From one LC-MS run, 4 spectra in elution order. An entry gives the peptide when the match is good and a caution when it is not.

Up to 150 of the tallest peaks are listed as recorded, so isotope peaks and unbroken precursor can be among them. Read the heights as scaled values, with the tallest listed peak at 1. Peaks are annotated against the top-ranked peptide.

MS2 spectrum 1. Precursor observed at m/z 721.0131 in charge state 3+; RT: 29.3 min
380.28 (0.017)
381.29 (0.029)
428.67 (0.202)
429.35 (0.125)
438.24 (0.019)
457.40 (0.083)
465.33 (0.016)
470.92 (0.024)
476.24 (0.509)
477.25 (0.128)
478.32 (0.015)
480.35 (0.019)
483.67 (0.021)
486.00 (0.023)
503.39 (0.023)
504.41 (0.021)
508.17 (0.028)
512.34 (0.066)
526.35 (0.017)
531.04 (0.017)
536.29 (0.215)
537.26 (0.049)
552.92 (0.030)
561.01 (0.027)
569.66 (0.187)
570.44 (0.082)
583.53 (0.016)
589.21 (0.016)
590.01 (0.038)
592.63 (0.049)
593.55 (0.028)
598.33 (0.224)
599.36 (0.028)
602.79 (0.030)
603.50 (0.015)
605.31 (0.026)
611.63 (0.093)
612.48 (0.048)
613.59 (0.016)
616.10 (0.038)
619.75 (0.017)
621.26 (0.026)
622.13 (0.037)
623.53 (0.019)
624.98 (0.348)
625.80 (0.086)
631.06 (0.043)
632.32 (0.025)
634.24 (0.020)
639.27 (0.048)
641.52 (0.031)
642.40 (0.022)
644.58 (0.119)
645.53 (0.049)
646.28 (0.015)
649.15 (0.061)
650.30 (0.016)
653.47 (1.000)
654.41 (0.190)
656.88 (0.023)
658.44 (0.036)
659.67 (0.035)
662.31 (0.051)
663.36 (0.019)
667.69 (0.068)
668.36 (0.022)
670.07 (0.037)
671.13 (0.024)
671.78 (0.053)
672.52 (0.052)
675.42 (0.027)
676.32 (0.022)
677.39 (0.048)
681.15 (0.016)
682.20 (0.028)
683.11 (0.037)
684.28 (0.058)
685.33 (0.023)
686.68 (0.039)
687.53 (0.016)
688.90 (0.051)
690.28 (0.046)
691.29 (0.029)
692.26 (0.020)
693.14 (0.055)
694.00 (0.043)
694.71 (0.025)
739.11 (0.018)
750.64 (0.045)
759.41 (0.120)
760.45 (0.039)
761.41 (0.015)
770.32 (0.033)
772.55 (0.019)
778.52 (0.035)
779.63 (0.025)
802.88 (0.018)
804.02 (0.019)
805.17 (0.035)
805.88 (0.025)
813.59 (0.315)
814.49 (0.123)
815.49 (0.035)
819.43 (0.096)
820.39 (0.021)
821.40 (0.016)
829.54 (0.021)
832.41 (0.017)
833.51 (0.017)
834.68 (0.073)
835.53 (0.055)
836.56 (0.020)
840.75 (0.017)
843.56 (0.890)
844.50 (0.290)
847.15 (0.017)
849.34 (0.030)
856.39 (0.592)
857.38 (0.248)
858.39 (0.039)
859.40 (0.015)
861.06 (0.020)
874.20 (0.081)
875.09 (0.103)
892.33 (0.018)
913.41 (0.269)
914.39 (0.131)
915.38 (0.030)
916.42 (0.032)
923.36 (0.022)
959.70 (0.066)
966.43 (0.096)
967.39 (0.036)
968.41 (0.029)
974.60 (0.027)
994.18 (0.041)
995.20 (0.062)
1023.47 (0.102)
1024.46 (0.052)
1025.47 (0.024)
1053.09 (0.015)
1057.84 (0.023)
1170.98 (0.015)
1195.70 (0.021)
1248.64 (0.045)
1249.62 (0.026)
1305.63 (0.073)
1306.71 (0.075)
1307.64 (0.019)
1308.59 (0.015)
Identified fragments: [(428.67, "y8^2"), (457.40, "y9^2"), (476.24, "y4"), (477.25, "y4 isotope"), (536.29, "b6"), (537.26, "b6 isotope"), (569.66, "y11^2"), (598.33, "y12^2"), (605.31, "y5"), (624.98, "b13^2"), (653.47, "b14^2"), (662.31, "y6"), (663.36, "y6 isotope"), (671.78, "y13^2"), (690.28, "b8"), (759.41, "y7"), (760.45, "y7 isotope"), (813.59, "y16^2"), (819.43, "b9"), (820.39, "b9 isotope"), (843.56, "b18^2"), (856.39, "y8"), (857.38, "y8 isotope"), (913.41, "y9"), (914.39, "y9 isotope"), (966.43, "b10"), (967.39, "b10 isotope"), (1023.47, "b11"), (1248.64, "b13"), (1249.62, "b13 isotope"), (1305.63, "b14"), (1306.71, "b14 isotope")]
Match: RGPPGAPGEM(ox)GPQGPPGEPGFR
How sure: 0.99

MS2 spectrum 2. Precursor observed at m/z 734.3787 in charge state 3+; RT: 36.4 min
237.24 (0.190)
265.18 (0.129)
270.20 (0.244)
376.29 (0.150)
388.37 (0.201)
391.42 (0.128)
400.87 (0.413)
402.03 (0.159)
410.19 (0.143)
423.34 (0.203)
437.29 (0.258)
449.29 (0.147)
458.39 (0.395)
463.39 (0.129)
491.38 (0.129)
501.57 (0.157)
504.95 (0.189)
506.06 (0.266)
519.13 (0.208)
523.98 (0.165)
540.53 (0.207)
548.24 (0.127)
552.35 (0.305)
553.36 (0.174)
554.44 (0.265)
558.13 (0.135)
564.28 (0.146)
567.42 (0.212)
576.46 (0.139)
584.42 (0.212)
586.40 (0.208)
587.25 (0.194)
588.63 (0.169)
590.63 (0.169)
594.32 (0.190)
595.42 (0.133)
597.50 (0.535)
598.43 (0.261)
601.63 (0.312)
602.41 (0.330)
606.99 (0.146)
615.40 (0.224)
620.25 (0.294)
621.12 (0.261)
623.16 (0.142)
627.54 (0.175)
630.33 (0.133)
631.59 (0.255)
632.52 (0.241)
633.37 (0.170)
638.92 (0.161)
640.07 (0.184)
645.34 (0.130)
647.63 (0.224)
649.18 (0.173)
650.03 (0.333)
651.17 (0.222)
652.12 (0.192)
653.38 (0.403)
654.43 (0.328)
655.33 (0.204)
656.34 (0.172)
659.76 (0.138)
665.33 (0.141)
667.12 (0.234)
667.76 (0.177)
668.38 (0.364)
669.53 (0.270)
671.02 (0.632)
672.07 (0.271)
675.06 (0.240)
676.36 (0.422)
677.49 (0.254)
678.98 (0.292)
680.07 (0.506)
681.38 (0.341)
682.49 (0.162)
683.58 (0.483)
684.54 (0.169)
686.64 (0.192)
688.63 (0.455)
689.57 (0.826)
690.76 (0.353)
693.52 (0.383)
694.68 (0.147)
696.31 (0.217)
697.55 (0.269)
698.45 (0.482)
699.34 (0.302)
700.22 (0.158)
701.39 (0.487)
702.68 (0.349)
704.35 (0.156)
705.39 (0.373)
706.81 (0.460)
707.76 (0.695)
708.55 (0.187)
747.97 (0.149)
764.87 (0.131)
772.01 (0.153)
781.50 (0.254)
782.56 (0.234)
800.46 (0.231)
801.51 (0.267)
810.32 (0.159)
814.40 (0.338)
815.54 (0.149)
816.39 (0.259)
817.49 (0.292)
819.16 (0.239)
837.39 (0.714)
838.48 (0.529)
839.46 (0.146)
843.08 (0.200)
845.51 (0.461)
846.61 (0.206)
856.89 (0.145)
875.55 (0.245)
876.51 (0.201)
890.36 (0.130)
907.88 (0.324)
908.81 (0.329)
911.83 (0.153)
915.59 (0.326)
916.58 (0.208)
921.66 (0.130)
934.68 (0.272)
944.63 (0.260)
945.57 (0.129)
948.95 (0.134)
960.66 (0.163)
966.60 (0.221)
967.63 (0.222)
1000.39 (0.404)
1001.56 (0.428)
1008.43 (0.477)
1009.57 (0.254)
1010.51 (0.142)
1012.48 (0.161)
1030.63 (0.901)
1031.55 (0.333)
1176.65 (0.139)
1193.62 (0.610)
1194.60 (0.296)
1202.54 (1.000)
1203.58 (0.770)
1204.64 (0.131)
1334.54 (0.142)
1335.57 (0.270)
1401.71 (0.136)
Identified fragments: [(270.20, "b2"), (388.37, "y3"), (501.57, "y4"), (504.95, "b8^2"), (586.40, "b9^2"), (597.50, "y10^2"), (615.40, "y5"), (678.98, "y11^2"), (701.39, "b11^2"), (800.46, "y7"), (845.51, "b7"), (846.61, "b7 isotope"), (907.88, "b15^2"), (915.59, "y8"), (916.58, "y8 isotope"), (966.60, "y16^2"), (1008.43, "b8"), (1009.57, "b8 isotope"), (1030.63, "y9"), (1031.55, "y9 isotope"), (1193.62, "y10"), (1194.60, "y10 isotope"), (1401.71, "b11")]
Match: LRPM(ox)SMLYYDDGQNIIKK
How sure: 0.50
Next best: LRPMSM(ox)LYYDDGQNIIKK, 0.45

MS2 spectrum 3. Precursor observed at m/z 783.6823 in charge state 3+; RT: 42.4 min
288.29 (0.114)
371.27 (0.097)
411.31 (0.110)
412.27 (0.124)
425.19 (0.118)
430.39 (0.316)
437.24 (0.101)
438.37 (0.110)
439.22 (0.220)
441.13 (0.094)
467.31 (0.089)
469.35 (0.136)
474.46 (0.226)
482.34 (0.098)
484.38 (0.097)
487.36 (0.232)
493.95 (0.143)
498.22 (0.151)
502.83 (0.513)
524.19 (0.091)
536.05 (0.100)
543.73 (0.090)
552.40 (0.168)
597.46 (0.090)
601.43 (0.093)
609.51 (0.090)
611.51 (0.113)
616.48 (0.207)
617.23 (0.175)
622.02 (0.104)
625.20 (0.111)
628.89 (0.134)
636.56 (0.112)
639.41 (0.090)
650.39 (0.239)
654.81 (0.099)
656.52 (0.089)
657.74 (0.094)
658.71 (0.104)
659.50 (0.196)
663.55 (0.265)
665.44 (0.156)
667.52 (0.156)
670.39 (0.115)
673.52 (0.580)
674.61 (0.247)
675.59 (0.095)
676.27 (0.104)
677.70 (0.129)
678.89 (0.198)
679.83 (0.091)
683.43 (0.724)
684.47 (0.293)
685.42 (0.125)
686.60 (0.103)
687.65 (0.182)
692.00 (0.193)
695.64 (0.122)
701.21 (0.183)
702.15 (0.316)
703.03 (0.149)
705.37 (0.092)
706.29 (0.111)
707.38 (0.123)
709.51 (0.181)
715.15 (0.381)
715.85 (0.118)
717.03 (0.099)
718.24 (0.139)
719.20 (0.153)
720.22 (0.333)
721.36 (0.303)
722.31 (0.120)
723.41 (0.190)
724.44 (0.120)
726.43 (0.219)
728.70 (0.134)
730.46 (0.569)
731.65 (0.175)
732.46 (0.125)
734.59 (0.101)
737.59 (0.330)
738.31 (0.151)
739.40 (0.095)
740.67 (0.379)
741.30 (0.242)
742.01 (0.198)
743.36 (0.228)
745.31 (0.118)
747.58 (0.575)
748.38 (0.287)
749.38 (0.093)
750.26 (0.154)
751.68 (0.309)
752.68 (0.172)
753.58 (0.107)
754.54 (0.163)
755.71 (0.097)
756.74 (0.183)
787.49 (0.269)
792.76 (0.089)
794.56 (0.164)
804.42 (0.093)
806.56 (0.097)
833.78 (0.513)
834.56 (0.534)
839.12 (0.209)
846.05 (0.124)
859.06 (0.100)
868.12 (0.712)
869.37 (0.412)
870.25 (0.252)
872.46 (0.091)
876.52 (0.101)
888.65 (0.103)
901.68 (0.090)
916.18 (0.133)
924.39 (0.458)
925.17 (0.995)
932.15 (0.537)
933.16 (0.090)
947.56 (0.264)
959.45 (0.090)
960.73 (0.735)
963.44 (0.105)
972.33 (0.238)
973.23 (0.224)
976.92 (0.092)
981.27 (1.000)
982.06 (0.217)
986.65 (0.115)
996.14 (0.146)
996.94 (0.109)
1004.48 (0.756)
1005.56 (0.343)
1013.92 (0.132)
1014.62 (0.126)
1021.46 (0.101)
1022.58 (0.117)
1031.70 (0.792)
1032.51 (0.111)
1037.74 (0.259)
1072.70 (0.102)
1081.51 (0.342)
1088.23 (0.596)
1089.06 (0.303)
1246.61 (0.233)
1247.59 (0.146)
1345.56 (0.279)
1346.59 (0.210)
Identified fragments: [(288.29, "y2"), (430.39, "b5"), (469.35, "y4-H2O or b6-H2O"), (487.36, "y4 or b6"), (502.83, "y10^2"), (552.40, "y11^2"), (616.48, "y5"), (667.52, "y13^2"), (673.52, "y6 or b13^2"), (683.43, "b8"), (684.47, "b8 isotope"), (702.15, "b14^2"), (730.46, "y7"), (731.65, "y7 isotope"), (740.67, "y14^2"), (787.49, "y8"), (833.78, "y15^2"), (839.12, "b17^2"), (932.15, "y17^2 or b19^2"), (947.56, "y9"), (960.73, "y18^2"), (996.14, "y19^2 or b20^2"), (1004.48, "y10"), (1005.56, "y10 isotope"), (1031.70, "b21^2"), (1088.23, "b22^2"), (1246.61, "b12"), (1247.59, "b12 isotope"), (1345.56, "b13"), (1346.59, "b13 isotope")]
Match: FGPGAGPVWM(ox)DDVGC(cam)GGGEQALR
How sure: 0.99

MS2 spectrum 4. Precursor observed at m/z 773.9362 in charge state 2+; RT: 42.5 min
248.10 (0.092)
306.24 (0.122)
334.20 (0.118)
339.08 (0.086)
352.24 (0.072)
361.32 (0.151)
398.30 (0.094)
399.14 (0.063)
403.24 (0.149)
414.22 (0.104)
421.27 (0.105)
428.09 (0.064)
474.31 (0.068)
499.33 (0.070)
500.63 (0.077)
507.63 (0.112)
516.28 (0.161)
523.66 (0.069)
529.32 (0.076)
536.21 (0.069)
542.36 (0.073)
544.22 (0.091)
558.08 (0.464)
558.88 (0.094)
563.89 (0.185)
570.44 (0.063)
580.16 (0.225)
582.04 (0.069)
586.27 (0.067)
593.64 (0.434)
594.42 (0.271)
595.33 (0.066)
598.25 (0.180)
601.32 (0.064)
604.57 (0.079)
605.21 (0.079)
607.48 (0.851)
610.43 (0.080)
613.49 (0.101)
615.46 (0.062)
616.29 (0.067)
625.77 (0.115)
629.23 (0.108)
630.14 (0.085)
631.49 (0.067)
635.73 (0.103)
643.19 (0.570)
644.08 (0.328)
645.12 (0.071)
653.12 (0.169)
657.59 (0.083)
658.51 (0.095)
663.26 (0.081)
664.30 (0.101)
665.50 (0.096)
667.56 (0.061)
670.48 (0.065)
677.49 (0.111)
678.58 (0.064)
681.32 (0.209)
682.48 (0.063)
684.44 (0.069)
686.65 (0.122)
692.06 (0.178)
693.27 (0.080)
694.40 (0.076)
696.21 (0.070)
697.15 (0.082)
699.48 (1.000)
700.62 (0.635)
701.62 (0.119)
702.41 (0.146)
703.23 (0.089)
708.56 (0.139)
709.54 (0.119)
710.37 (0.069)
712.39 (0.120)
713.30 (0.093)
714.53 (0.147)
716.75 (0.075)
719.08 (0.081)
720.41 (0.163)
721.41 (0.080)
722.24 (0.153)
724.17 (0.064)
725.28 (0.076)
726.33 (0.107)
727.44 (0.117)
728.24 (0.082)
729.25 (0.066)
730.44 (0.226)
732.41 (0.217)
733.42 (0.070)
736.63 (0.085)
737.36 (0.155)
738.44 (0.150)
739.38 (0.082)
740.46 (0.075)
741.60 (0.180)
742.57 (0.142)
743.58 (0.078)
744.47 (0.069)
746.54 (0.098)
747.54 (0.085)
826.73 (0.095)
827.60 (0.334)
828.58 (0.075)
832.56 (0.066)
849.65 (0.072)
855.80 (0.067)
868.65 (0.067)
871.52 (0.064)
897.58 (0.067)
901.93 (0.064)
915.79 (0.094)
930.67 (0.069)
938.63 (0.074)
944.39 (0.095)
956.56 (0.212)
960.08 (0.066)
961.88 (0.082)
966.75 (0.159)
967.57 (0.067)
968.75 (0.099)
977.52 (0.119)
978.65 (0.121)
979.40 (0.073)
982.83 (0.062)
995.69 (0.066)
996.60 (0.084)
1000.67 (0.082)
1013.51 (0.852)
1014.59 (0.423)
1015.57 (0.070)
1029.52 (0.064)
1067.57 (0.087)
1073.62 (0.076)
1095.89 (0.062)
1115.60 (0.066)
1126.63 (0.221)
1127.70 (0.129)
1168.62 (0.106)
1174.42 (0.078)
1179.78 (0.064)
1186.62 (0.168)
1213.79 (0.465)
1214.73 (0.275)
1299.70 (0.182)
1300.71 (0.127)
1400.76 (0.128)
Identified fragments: [(248.10, "y2"), (306.24, "a2"), (334.20, "b2"), (361.32, "y3"), (403.24, "b3-H2O"), (414.22, "y7^2"), (421.27, "b3"), (474.31, "y4"), (516.28, "b4-H2O"), (563.89, "y10^2"), (607.48, "y11^2"), (699.48, "y6"), (702.41, "b6-H2O"), (720.41, "b6"), (721.41, "b6 isotope"), (827.60, "y7"), (828.58, "y7 isotope"), (938.63, "y8-H2O"), (956.56, "y8"), (996.60, "y9-NH3"), (1013.51, "y9"), (1014.59, "y9 isotope"), (1073.62, "b9"), (1126.63, "y10"), (1127.70, "y10 isotope"), (1168.62, "b10-H2O"), (1186.62, "b10"), (1213.79, "y11"), (1214.73, "y11 isotope"), (1299.70, "b11"), (1300.71, "b11 isotope"), (1400.76, "b12")]
Match: FWSLGEKPQILTK
How sure: 0.99

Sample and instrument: This one is from Homo sapiens. Serum-free conditioned medium (16 h) lyophilized, TCA-precipitated, SDS-PAGE (8 gel lanes), in-gel trypsin digestion; nanoLC C18, LTQ Orbitrap Velos, CID and HCD, triplicate injections, spectral counting. The sample: strain: endometrial stromal cells from menstrual blood; material: conditioned medium (secretome); treatment: sublethal H2O2 oxidative stress (senescent); time: 7 days after oxidative stress; medium: serum-free DMEM/F12, 16 h conditioning. Protease for the digest: trypsin. MS/MS acquired on LTQ Orbitrap Velos. Fragments were measured at unit resolution, so match them within 0.5 m/z.